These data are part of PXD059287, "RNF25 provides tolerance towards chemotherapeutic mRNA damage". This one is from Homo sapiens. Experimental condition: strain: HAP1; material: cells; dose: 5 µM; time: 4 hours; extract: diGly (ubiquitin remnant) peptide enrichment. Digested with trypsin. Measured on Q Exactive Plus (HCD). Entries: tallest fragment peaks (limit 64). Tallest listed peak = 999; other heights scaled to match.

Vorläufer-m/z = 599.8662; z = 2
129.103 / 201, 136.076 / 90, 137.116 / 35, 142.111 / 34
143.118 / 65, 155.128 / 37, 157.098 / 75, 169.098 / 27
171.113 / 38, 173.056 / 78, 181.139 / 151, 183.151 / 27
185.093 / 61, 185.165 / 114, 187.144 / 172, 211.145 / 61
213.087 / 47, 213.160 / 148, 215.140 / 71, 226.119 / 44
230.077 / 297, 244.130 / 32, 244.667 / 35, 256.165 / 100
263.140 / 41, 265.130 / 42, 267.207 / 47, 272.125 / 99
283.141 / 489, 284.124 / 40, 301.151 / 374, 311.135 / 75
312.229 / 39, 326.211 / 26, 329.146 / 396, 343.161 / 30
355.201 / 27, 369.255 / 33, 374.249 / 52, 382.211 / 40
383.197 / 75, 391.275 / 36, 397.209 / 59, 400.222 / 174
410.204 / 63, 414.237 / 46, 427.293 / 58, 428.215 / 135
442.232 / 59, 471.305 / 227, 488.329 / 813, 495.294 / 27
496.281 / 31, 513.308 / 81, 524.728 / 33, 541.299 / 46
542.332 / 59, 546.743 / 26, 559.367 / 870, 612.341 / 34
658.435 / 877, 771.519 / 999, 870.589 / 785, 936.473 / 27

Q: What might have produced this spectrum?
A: GDGVVLVAPPLR[Label:13C(6)] [near certain]

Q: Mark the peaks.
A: internal-GV-CO at 129.103 | internal-VA-CO at 143.118 | internal-GV at 157.098 | internal-AP at 169.098 | internal-VA at 171.113 | b2 at 173.056 | y1 at 181.139 | internal-PL-CO at 183.151 | internal-VL-CO at 185.165 | internal-PL at 211.145 | internal-VL at 213.160 | b3 at 230.077 | internal-GVV at 256.165 | internal-DGV at 272.125 | a4 at 301.151 | b4-H2O at 311.135 | internal-VVL at 312.229 | b4 at 329.146 | y3-NH3 at 374.249 | y3 at 391.275 | a5 at 400.222 | b5-H2O at 410.204 | b5 at 428.215 | y4-NH3 at 471.305 | y4 at 488.329 | a6 at 513.308 | b6 at 541.299 | y5 at 559.367 | y6 at 658.435 | y7 at 771.519 | y8 at 870.589

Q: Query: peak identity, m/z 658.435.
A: The peak at m/z 658.435 comes from y6, that is, the last 6 residues (VAPPLR), charge 1+.

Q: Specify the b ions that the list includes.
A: b2, b3, b4, b5 and b6.